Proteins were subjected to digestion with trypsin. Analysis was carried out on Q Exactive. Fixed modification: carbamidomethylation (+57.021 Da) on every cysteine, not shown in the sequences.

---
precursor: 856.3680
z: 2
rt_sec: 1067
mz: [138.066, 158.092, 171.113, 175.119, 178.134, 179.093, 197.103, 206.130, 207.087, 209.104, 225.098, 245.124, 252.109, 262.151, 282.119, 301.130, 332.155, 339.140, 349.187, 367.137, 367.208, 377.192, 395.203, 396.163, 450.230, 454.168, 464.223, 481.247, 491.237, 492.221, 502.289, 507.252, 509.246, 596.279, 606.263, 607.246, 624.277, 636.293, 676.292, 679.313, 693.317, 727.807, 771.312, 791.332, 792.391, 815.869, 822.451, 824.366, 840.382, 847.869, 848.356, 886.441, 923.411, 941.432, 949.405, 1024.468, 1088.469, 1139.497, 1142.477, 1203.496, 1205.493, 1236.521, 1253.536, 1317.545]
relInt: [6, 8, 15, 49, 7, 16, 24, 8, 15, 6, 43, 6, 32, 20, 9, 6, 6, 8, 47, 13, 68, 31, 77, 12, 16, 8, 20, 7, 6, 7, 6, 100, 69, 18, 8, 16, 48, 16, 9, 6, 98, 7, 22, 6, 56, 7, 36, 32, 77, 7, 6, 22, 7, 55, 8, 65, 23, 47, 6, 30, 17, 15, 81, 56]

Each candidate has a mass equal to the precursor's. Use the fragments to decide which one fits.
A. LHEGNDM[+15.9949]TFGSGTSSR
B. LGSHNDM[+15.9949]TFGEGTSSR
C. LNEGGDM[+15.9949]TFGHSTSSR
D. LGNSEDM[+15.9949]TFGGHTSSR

LGSHNDM[+15.9949]TFGEGTSSR, candidate B. Matched fragment ions of the b and y series: 6 for A, 19 for B, 4 for C and 7 for D.

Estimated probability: 0.99
Annotation: y1-NH3 158.092 | b2 171.113 | y1 175.119 | int. SH-CO 197.103 | int. SH-H2O 207.087 | int. SH 225.098 | y2-NH3 245.124 | int. HN 252.109 | y2 262.151 | int. GSH 282.119 | y3-NH3 332.155 | int. SHN 339.140 | y3 349.187 | int. HND 367.137 | a4 367.208 | b4-H2O 377.192 | b4 395.203 | int. GSHN 396.163 | y4 450.230 | int. SHND 454.168 | b5-H2O 491.237 | b5-NH3 492.221 | y5 507.252 | b5 509.246 | a6 596.279 | b6-H2O 606.263 | b6-NH3 607.246 | b6 624.277 | y6 636.293 | y7-NH3 676.292 | y7 693.317 | y13++ 727.807 | b7 771.312 | y8 840.382 | precursor-NH3++ 847.869 | y9-H2O 923.411 | y9 941.432 | y10-CH4SO 1024.468 | y10 1088.469 | y11-CH4SO 1139.497 | y11 1203.496 | b11 1205.493 | y12-CH4SO 1253.536 | y12 1317.545